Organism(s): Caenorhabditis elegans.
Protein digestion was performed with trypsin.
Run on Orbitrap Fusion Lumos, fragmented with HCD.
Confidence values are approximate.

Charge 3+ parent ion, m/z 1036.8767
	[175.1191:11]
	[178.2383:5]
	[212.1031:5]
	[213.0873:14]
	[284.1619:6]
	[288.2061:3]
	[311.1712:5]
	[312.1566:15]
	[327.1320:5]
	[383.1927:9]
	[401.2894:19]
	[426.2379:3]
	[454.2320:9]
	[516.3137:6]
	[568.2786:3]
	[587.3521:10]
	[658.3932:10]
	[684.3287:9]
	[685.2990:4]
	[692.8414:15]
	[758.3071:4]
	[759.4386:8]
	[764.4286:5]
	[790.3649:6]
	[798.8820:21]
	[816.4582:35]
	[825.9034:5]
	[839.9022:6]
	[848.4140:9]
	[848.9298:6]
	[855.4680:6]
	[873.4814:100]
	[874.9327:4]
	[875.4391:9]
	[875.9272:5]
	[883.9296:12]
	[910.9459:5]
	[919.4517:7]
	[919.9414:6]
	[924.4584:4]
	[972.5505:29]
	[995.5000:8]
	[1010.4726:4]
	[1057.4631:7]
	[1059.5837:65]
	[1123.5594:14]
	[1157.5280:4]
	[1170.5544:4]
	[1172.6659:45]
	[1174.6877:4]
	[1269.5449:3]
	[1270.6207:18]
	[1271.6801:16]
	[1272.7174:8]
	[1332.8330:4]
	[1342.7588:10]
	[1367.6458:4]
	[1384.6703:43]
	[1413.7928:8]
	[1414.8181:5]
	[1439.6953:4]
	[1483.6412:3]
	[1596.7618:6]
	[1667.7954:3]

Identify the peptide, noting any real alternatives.
LTIGELHC[Carbamidomethyl]AQFNPDVAAVLSVGGTAADLIR
Posterior probability: 0.99

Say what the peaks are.
873.4814 y_9 | 1059.5837 y_11 | 1172.6659 y_12 | 1384.6703 b_12 | 816.4582 y_8 | 972.5505 y_10 | 798.8820 b_14^2+ | 401.2894 y_3 | 1270.6207 b_11 | 692.8414 b_12^2+ | 312.1566 internal PDV | 213.0873 internal PD | 1123.5594 b_10 | 883.9296 b_16^2+ | 175.1191 y_1 | 587.3521 y_5 | 1342.7588 y_14 | 658.3932 y_6 | 454.2320 internal PDVAA | 848.4140 b_15^2+ | 383.1927 internal PDVA | 684.3287 b_12-17^2+ | 995.5000 b_9 | 759.4386 y_7 | 1413.7928 y_15 | 919.4517 b_17^2+ | 516.3137 y_4 | 855.4680 y_9-18 | 839.9022 b_15-17^2+ | 1596.7618 b_14 | 790.3649 b_14-17^2+ | 764.4286 b_7 | 327.1320 internal NPD | 910.9459 b_17-17^2+ | 212.1031 internal NP | 1367.6458 b_12-17 | 874.9327 b_16-18^2+ | 924.4584 b_8 | 288.2061 y_2

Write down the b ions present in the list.
b7, b8, b9, b10, b11, b12, b14, b15, b16 and b17.

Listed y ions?
y1, y2, y3, y4, y5, y6, y7, y8, y9, y10, y11, y12, y14 and y15.

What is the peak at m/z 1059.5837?
Peak at m/z 1059.5837, assigned y_11: the last 11 residues (SVGGTAADLIR), charge 1+.

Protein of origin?
WD_REPEATS_REGION domain-containing protein (pwp-1, Q9NAQ2), residues 422 to 451.